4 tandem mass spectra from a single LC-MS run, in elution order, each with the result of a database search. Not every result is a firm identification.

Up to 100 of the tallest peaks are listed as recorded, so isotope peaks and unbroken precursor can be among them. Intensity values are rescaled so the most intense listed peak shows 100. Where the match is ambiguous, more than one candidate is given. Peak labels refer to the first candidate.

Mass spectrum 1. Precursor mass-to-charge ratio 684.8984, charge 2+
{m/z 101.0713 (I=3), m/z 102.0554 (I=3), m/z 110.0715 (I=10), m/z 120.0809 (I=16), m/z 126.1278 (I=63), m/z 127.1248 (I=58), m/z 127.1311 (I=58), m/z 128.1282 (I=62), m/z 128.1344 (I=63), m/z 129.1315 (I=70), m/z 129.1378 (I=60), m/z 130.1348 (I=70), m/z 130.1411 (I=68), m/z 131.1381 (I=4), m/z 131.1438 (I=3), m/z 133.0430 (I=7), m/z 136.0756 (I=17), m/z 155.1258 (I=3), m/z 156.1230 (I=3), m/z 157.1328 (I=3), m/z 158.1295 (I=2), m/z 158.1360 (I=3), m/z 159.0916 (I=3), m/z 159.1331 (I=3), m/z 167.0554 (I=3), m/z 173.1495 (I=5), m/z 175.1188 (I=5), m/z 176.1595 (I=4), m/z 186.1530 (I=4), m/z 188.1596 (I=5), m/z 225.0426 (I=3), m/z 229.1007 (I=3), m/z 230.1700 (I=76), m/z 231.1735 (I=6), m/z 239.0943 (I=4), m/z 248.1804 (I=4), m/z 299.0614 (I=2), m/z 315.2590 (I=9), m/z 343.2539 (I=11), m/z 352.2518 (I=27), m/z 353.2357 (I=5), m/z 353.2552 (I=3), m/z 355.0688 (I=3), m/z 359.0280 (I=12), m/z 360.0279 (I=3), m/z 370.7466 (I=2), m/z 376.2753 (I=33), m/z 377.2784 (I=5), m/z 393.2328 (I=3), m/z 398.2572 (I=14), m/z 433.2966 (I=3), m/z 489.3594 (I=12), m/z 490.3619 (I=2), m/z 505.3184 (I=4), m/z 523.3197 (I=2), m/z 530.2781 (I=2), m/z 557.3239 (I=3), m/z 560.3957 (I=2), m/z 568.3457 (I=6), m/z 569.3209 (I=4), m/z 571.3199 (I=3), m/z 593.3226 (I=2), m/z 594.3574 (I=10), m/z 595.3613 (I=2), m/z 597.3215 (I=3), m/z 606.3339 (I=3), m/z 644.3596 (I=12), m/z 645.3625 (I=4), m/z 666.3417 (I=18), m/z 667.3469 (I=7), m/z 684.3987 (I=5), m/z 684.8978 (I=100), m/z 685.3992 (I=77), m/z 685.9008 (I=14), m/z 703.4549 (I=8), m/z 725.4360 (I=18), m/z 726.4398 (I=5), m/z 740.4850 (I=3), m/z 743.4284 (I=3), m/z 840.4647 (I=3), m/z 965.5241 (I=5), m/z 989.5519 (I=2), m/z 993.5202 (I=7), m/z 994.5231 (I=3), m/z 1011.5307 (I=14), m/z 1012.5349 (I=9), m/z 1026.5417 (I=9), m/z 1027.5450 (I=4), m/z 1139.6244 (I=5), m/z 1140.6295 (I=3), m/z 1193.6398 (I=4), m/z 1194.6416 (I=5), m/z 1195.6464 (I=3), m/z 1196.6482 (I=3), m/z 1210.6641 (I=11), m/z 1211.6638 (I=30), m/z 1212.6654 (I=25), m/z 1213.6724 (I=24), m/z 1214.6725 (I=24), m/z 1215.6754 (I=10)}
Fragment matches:
y1 +K[TMT6plex]: 376.2753
y4 +VVE[Cation:Na]: 725.4360
y5 +D: 840.4647
y6 +W: 1026.5417
b1 +[TMT6plex]-I: 343.2539
b3 +WD: 644.3596
b4 +V: 743.4284
b6 +VE[Cation:Na]: 993.5202
a1: 315.2590
a6: 965.5241
p²⁺: 684.8978
immonium W: 159.0916
intact tag: 230.1700
reporter: 126.1278
reporter: 127.1248
reporter: 127.1311
reporter: 128.1282
reporter: 128.1344
reporter: 129.1315
reporter: 129.1378
reporter: 130.1348
reporter: 130.1411
reporter: 131.1381
reporter: 131.1438
intact tag iso1: 231.1735
y1 iso1: 377.2784
b3 iso1: 645.3625
p²⁺ iso1: 685.3992
p²⁺ iso2: 685.9008
y4 iso1: 726.4398
b6 iso1: 994.5231
y6 iso1: 1027.5450
Possible peptides:
1. [TMT6plex]-IWDVVEK[TMT6plex] with a sodium ion in place of a proton (+21.982 Da); the site is not settled (0.90)

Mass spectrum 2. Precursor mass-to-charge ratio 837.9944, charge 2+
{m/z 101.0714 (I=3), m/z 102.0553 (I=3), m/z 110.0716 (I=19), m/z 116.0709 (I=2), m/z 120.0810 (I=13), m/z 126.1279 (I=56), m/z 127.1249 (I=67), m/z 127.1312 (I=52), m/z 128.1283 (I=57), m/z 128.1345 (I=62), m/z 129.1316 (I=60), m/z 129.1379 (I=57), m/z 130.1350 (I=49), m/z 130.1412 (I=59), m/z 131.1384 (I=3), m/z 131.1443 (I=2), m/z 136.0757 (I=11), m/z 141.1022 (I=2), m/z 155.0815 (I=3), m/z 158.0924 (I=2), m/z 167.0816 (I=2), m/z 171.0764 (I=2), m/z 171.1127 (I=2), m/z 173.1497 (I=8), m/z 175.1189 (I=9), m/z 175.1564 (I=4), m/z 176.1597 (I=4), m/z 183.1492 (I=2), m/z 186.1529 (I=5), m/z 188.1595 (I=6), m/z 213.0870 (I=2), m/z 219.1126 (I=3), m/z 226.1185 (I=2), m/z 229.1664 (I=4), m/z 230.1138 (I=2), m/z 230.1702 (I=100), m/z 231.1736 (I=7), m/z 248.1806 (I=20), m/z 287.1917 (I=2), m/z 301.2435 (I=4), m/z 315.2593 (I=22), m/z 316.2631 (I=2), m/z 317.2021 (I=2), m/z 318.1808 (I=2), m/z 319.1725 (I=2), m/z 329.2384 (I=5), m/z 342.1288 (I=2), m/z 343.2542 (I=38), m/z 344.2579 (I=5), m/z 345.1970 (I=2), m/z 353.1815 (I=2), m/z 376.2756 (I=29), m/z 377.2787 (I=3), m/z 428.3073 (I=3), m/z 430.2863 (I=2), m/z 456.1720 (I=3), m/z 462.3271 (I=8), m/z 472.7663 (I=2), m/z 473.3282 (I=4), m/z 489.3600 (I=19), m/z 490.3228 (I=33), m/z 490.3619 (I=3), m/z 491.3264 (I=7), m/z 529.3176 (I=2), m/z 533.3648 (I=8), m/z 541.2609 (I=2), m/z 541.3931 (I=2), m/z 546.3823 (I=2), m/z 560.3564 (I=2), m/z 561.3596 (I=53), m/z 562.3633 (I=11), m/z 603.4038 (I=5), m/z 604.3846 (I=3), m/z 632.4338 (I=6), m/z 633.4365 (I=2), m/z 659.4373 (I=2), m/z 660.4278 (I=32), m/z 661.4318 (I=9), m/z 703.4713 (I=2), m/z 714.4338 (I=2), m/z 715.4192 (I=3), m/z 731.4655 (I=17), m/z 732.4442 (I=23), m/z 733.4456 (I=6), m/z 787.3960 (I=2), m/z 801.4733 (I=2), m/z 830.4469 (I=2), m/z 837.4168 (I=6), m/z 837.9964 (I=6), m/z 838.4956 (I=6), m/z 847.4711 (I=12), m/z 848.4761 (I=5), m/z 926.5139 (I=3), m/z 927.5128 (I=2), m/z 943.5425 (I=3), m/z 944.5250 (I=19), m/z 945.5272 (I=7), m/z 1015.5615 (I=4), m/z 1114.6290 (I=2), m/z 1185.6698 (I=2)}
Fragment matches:
y1 +K[TMT6plex]: 376.2756
y2 +L: 489.3600
y3 +N: 603.4038
y4 +Q[Deamidated]: 732.4442
y5 +N[Deamidated]: 847.4711
y6 +P: 944.5250
y6²⁺: 472.7663
y7 +A: 1015.5615
y8 +V: 1114.6290
y9 +A: 1185.6698
b1 +[TMT6plex]-L: 343.2542
b2 +F: 490.3228
b3 +A: 561.3596
b4 +V: 660.4278
b5 +A: 731.4655
b7 +PN[Deamidated]: 943.5425
y4-H2O: 714.4338
y4-NH3: 715.4192
y5-NH3: 830.4469
b7-NH3: 926.5139
a1: 315.2593
a2: 462.3271
a3: 533.3648
a4: 632.4338
a5: 703.4713
p²⁺: 837.9964
int AV: 171.1127
int PN[Deamidated]: 213.0870
int FA: 219.1126
int FAV: 318.1808
int PN[Deamidated]Q[Deamidated]: 342.1288
int PN[Deamidated]Q[Deamidated]N: 456.1720
immonium F: 120.0810
intact tag: 230.1702
reporter: 126.1279
reporter: 127.1249
reporter: 127.1312
reporter: 128.1283
reporter: 128.1345
reporter: 129.1316
reporter: 129.1379
reporter: 130.1350
reporter: 130.1412
reporter: 131.1384
reporter: 131.1443
intact tag iso1: 231.1736
a1 iso1: 316.2631
b1 iso1: 344.2579
y1 iso1: 377.2787
y2 iso1: 490.3619
b2 iso1: 491.3264
b3 iso1: 562.3633
a4 iso1: 633.4365
b4 iso1: 661.4318
y4 iso1: 733.4456
p²⁺ iso1: 838.4956
y5 iso1: 848.4761
b7-NH3 iso1: 927.5128
y6 iso1: 945.5272
Possible peptides:
1. [TMT6plex]-LFAVAPN[Deamidated]Q[Deamidated]NLK[TMT6plex] (0.60)
2. [TMT6plex]-LFAVAPN[Deamidated]QN[Deamidated]LK[TMT6plex] (0.40)

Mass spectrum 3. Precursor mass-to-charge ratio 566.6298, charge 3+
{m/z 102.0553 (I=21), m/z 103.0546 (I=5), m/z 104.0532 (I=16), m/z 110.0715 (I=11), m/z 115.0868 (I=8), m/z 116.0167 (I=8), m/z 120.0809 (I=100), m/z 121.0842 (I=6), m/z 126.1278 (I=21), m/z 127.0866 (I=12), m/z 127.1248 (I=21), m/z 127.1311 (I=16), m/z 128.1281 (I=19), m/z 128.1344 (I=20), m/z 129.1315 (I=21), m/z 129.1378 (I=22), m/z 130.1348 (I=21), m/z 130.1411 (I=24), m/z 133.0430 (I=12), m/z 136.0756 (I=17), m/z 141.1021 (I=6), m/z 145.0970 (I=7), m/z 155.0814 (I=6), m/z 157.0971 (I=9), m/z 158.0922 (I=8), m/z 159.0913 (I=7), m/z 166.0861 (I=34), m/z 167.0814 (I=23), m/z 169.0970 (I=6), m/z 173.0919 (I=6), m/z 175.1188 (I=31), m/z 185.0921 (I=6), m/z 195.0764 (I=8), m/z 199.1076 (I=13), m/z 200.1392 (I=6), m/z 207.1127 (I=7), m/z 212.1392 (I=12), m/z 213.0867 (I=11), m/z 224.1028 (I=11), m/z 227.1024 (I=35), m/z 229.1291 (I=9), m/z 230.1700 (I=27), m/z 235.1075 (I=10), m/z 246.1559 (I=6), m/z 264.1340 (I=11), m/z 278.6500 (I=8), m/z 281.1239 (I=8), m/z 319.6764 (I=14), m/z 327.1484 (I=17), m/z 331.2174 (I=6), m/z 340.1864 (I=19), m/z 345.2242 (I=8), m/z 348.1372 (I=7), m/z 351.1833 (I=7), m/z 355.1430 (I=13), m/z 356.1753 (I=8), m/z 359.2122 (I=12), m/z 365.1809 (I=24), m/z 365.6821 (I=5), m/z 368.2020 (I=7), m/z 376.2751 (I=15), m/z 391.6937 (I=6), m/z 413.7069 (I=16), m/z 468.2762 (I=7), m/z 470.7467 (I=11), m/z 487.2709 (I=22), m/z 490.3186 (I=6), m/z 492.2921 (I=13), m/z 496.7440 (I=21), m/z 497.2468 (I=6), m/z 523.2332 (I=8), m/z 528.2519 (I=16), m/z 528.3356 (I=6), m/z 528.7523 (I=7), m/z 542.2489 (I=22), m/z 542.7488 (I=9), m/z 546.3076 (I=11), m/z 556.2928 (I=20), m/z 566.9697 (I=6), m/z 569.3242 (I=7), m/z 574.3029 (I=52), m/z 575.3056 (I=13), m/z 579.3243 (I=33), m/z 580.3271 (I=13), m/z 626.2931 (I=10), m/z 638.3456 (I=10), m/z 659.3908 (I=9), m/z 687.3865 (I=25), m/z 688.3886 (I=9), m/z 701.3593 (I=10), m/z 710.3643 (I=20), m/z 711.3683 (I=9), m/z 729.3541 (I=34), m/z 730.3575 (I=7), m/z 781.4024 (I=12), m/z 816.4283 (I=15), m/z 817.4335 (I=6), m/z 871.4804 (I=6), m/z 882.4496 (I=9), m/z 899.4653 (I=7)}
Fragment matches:
y1 +R: 175.1188
y2 +A: 246.1559
y3 +V: 345.2242
y4 +F: 492.2921
y5 +S: 579.3243
y6 +M: 710.3643
y7 +A: 781.4024
y8 +T: 882.4496
b1 +[TMT6plex]-Q[Deamidated]: 359.2122
b2 +Q: 487.2709
b3 +S: 574.3029
b4 +L: 687.3865
b5 +E: 816.4283
y1-NH3: 158.0922
y2-NH3: 229.1291
b3-H2O: 556.2928
b6-H2O: 899.4653
a1: 331.2174
a3: 546.3076
a4: 659.3908
immonium E: 102.0553
immonium M: 104.0532
immonium F: 120.0809
intact tag: 230.1700
reporter: 126.1278
reporter: 127.1248
reporter: 127.1311
reporter: 128.1281
reporter: 128.1344
reporter: 129.1315
reporter: 129.1378
reporter: 130.1348
reporter: 130.1411
immonium F iso1: 121.0842
b3 iso1: 575.3056
y5 iso1: 580.3271
b4 iso1: 688.3886
y6 iso1: 711.3683
b5 iso1: 817.4335
Possible peptides:
1. [TMT6plex]-Q[Deamidated]QSLETAMSFVAR (0.95)
Modifications: a TMT 6/10/11-plex tag on the N-terminus and deamidation on Q1
Formula: C70[13C]4H121N18[15N]O24S
Matched intensity: 52%

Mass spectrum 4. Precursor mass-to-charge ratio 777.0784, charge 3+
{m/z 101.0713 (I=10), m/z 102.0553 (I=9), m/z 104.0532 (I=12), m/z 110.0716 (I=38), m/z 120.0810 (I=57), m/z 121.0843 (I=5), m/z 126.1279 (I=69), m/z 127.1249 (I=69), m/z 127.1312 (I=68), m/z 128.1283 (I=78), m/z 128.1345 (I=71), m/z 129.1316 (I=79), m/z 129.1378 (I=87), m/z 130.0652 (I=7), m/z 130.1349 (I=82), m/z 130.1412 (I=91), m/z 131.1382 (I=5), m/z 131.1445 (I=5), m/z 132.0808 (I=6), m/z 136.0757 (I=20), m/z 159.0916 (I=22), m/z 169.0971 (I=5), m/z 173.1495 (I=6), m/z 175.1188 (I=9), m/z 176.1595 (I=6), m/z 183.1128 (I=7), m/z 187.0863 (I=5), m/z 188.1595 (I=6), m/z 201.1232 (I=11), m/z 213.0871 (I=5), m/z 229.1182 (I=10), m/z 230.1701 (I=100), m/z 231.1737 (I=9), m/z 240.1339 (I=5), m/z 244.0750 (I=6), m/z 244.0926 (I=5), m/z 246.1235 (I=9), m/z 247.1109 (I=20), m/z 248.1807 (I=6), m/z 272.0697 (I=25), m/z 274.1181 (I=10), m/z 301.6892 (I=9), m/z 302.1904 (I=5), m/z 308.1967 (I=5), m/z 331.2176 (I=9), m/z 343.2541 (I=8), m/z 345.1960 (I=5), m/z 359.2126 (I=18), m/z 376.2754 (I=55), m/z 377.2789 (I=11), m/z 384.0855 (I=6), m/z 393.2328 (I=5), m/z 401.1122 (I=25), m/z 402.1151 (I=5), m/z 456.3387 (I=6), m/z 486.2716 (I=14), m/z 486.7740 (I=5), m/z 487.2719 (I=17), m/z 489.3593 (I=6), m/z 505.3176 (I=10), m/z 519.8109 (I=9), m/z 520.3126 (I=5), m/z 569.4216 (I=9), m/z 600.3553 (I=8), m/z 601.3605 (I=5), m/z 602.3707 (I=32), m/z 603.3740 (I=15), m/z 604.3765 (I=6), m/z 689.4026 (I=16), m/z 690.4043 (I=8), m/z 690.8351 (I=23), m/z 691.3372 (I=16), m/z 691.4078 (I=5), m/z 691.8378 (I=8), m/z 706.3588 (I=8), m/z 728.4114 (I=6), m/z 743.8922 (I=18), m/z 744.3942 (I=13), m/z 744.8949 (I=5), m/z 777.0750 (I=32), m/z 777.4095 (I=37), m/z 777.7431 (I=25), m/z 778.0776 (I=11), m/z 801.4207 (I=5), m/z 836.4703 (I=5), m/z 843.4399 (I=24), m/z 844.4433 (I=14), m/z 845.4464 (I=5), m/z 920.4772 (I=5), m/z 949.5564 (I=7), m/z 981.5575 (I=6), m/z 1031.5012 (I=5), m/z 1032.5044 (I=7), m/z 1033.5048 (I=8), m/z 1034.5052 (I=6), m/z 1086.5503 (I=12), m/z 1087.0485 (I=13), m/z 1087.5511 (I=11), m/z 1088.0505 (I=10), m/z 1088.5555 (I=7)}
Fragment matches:
y1 +K[TMT6plex]: 376.2754
y2 +E: 505.3176
y3 +P: 602.3707
y3²⁺: 301.6892
y4 +S: 689.4026
y5 +F: 836.4703
y6 +L: 949.5564
y11²⁺: 743.8922
b1 +[TMT6plex]-E: 359.2126
b2 +Q: 487.2719
b3 +L: 600.3553
b4 +Q: 728.4114
b5 +D: 843.4399
b7 +MG: 1031.5012
a1: 331.2176
p³⁺: 777.0750
immonium Q: 101.0713
immonium E: 102.0553
immonium M: 104.0532
immonium F: 120.0810
intact tag: 230.1701
reporter: 126.1279
reporter: 127.1249
reporter: 127.1312
reporter: 128.1283
reporter: 128.1345
reporter: 129.1316
reporter: 129.1378
reporter: 130.1349
reporter: 130.1412
reporter: 131.1382
reporter: 131.1445
immonium F iso1: 121.0843
intact tag iso1: 231.1737
y3²⁺ iso1: 302.1904
y1 iso1: 377.2789
b3 iso1: 601.3605
y3 iso1: 603.3740
y3 iso2: 604.3765
y4 iso1: 690.4043
y4 iso2: 691.4078
y11²⁺ iso1: 744.3942
y11²⁺ iso2: 744.8949
p³⁺ iso1: 777.4095
p³⁺ iso2: 777.7431
p³⁺ iso3: 778.0776
b5 iso1: 844.4433
b5 iso2: 845.4464
Possible peptides:
1. [TMT6plex]-EQLQDMGLVDLFSPEK[TMT6plex] with a sodium ion in place of a proton (+21.982 Da); the site is not settled (0.90)

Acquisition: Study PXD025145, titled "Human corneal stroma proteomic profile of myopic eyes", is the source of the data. The biological source of the sample is Homo sapiens. Proteolytic enzyme: trypsin. These are HCD spectra acquired on Q Exactive.